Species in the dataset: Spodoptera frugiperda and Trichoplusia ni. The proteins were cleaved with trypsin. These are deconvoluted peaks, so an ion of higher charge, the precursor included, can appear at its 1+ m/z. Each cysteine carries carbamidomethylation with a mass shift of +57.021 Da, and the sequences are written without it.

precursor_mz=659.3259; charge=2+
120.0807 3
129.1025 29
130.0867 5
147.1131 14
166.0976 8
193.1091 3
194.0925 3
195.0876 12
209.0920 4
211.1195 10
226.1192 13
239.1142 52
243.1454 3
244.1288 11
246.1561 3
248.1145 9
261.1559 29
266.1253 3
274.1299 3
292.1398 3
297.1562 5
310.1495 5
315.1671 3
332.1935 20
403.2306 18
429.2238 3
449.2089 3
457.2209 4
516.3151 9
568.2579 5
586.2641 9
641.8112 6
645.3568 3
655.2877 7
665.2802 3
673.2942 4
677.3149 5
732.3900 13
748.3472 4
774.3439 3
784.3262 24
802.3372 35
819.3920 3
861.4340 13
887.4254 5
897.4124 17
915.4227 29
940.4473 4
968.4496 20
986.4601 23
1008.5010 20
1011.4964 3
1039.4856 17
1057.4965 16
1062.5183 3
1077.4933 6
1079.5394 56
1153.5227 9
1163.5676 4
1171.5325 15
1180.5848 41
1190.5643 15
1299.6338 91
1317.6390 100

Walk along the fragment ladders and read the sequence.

The precursor m/z of 659.3259 at charge 2+ translates to a neutral mass of 1316.637 Da.

y ions in order from the C-terminus, measured from water plus a proton (19.018):
y1 147.1131: +128.0953 = K
y2 261.1559: +114.0428 = N
y3 332.1935: +71.0376 = A
y4 403.2306: +71.0371 = A
y5 516.3151: +113.0845 = L/I
y6 645.3568: +129.0417 = E
y7 732.3900: +87.0332 = S
y8 861.4340: +129.0440 = E
y9 1008.5010: +147.0670 = F
y10 1079.5394: +71.0384 = A
y11 1180.5848: +101.0454 = T
Remainder from the last y ion to MH+: 137.06 = H

b ladder (N-terminus first), start = proton (1.007):
b2 239.1142: +238.1069 = a gap, perhaps H + T
b3 310.1495: +71.0353 = A
b4 457.2209: +147.0714 = F
b5 586.2641: +129.0432 = E
b6 673.2942: +87.0301 = S
b7 802.3372: +129.0430 = E
b8 915.4227: +113.0855 = L/I
b9 986.4601: +71.0374 = A
b10 1057.4965: +71.0364 = A
b11 1171.5325: +114.0360 = N
From the end of the b ladder to the whole peptide (MH+, less water): 128.10 = K

The matched peptide is HTAFESELAANK, calculated mass 1316.636 Da. These steps cannot tell L from I.

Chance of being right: 99%
Matched peaks: 120.0807 immonium F; 129.1025 y1-H2O; 130.0867 y1-NH3; 147.1131 y1; 211.1195 a2; 239.1142 b2; 243.1454 y2-H2O; 244.1288 y2-NH3; 261.1559 y2; 292.1398 b3-H2O; 310.1495 b3; 315.1671 y3-NH3; 332.1935 y3; 403.2306 y4; 429.2238 a4; 449.2089 b8-H2O(2+); 457.2209 b4; 516.3151 y5; 568.2579 b5-H2O; 586.2641 b5; 645.3568 y6; 655.2877 b6-H2O; 673.2942 b6; 732.3900 y7; 774.3439 a7; 784.3262 b7-H2O; 802.3372 b7; 861.4340 y8; 887.4254 a8; 897.4124 b8-H2O; 915.4227 b8; 968.4496 b9-H2O; 986.4601 b9; 1008.5010 y9; 1039.4856 b10-H2O; 1057.4965 b10; 1062.5183 y10-NH3; 1079.5394 y10; 1153.5227 b11-H2O; 1163.5676 y11-NH3; 1171.5325 b11; 1180.5848 y11; 1317.6390 precursor